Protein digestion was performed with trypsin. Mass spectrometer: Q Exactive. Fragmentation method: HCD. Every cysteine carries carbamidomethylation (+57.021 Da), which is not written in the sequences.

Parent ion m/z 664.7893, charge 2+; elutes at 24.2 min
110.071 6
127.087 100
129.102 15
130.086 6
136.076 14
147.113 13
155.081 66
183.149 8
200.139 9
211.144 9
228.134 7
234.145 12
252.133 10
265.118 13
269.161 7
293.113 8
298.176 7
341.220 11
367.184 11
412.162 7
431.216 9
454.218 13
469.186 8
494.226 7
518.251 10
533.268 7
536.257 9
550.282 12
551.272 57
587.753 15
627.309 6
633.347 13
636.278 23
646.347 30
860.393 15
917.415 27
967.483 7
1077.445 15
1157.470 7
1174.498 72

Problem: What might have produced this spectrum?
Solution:
1. GPPCGPVNCNEK | very strong, 99%

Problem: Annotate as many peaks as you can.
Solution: [(147.113, "y1"), (860.393, "y7"), (917.415, "y8"), (1077.445, "y9"), (1174.498, "y10"), (587.753, "y10²⁺"), (636.278, "y11²⁺"), (155.081, "b2"), (252.133, "b3"), (412.162, "b4"), (469.186, "b5"), (129.102, "y1-H2O"), (130.086, "y1-NH3"), (1157.470, "y10-NH3"), (127.087, "a2")]

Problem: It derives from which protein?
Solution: Proteasome activator complex subunit 1 (PSME1, Q06323, Homo sapiens), residues 98 to 109 (other genes whose proteins hold it: 1).

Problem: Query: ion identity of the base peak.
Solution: The peak at m/z 127.087 belongs to a2, i.e. the first 2 residues (GP), charge 1+, minus CO.